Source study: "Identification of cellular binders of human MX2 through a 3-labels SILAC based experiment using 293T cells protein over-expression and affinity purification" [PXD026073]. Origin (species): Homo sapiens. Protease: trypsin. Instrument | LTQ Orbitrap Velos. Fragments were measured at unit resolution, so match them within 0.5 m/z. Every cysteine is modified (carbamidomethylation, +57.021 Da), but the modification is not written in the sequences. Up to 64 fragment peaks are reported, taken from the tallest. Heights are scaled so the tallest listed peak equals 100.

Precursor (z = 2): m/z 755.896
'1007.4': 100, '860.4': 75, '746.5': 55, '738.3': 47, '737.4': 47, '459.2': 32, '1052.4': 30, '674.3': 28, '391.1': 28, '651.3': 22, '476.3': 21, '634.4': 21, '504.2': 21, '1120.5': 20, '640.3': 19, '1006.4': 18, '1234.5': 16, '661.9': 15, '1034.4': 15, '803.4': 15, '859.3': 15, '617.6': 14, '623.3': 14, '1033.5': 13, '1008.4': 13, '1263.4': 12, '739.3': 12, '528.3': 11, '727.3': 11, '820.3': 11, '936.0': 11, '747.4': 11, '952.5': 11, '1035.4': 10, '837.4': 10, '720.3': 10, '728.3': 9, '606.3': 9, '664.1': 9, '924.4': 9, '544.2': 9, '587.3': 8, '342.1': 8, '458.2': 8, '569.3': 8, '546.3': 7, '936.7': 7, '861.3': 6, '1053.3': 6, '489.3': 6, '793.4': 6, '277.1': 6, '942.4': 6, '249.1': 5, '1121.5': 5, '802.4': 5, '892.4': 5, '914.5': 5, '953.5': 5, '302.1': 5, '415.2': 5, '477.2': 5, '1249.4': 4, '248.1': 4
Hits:
1. YLNIFGESQPNPK[Label:2H(4)] [0.99]
Mods: a SILAC label on K13 | Theoretical neutral mass: 1509.7766 Da | Cleavages seen: 9 of 12 | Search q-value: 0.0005 | Protein match: Electrogenic aspartate/glutamate antiporter SLC25A13, mitochondrial (SLC25A13, Q9UJS0) | Observed mass: 1509.777 Da | Residues whose order the peaks leave open: Y1-L2, P10-N11, P12-K13
Fragment assignments:
1007.4 → y9
860.4 → y8
746.5 → prec-H2O^2+
459.2 → y4
1052.4 → b9
674.3 → y6
391.1 → b3
651.3 → b5
476.3 → a4
634.4 → b5-NH3
504.2 → b4
1120.5 → y10
1234.5 → y11
1034.4 → b9-H2O
803.4 → y7
623.3 → a5
1008.4 → y9 isotope
1263.4 → b11
820.3 → b7-NH3
837.4 → b7
924.4 → b8
587.3 → y5
569.3 → y5-H2O
861.3 → y8 isotope
1053.3 → b9 isotope
277.1 → b2
249.1 → a2
1121.5 → y10 isotope
248.1 → y2